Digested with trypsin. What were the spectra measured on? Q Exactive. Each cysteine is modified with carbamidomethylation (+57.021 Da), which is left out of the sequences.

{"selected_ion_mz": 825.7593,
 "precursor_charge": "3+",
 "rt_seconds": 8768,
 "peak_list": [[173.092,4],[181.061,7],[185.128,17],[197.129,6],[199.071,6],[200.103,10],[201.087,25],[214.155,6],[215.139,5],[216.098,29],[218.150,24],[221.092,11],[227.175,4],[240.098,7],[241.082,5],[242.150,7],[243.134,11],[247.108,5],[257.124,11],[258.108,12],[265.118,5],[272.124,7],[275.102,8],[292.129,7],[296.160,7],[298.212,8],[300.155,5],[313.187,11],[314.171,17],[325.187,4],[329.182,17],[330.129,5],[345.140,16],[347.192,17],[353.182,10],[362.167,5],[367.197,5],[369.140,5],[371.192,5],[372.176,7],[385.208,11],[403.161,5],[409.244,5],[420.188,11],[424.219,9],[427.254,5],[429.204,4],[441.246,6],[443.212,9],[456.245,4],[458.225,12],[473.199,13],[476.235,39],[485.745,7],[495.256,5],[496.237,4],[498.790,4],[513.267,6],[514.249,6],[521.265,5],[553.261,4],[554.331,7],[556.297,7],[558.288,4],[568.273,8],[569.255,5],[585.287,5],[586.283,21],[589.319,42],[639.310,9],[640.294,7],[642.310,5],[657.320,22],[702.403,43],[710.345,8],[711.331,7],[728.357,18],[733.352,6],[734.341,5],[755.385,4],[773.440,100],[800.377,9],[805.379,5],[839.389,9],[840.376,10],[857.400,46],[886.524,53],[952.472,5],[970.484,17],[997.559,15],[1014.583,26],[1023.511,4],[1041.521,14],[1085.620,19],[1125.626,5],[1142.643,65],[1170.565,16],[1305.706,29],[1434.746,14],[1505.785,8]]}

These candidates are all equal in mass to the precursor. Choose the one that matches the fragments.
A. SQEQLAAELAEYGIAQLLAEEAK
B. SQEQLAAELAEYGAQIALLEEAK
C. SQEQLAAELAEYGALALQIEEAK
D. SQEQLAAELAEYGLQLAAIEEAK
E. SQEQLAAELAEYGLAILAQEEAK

Option B. Per candidate, the matched b and y ions number 19 for A, 23 for B, 20 for C, 19 for D and 18 for E.

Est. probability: 99%
Assigned peaks:
mz,ion
173.092,internal AE-CO
185.128,internal LA
199.071,b2-NH3
200.103,internal AQ
201.087,internal AE
214.155,internal QL-CO
215.139,internal EL-CO
216.098,b2
218.150,y2
221.092,internal YG
227.175,internal LL
240.098,internal QE-H2O
242.150,internal QL
243.134,internal EL
257.124,internal GAQ
258.108,internal QE
272.124,internal AAE
292.129,internal YGA
296.160,internal AEL-H2O
298.212,internal IAL
313.187,internal QLA
314.171,internal AEL
329.182,y3-H2O
330.129,internal EEA
345.140,b3
347.192,y3
353.182,internal EQL-H2O
371.192,internal EQL
372.176,internal LEE
385.208,internal LAAE
420.188,internal YGAQ
427.254,internal ALLE
443.212,internal ELAE
458.225,y4-H2O
473.199,b4
476.235,y4
498.790,y9-H2O++
558.288,a5
568.273,b5-H2O
569.255,b5-NH3
586.283,b5
589.319,y5
639.310,b6-H2O
640.294,b6-NH3
657.320,b6
702.403,y6
710.345,b7-H2O
711.331,b7-NH3
728.357,b7
773.440,y7
839.389,b8-H2O
840.376,b8-NH3
857.400,b8
886.524,y8
952.472,b9-H2O
970.484,b9
997.559,y9-NH3
1014.583,y9
1023.511,b10-H2O
1041.521,b10
1085.620,y10
1142.643,y11
1170.565,b11
1305.706,y12
1434.746,y13
1505.785,y14